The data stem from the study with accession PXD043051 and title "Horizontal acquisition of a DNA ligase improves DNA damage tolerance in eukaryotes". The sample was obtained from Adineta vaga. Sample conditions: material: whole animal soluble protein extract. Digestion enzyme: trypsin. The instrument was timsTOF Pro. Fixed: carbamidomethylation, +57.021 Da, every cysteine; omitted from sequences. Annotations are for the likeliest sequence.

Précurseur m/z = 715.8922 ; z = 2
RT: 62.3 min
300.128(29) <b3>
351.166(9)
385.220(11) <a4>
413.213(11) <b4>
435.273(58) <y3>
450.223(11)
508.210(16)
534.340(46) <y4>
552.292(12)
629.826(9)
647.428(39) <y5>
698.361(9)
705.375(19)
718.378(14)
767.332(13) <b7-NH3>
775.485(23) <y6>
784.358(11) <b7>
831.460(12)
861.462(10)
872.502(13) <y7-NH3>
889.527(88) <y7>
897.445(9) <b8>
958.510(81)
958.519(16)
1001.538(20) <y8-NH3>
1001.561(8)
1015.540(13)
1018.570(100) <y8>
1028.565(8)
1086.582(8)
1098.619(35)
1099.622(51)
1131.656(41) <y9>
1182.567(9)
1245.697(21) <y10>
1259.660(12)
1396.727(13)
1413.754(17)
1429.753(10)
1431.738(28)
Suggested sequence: ANNLENQIVFIR
How sure: 0.99
Mods: none
Formula: C63H103N19O19
Calculated monoisotopic mass: 1429.7678 Da
Error: +1.5 ppm
Intensity explained: 55%
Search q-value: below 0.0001
Measured neutral mass: 1429.770 Da
Stretches of unproven order: A1-N2, F10-R12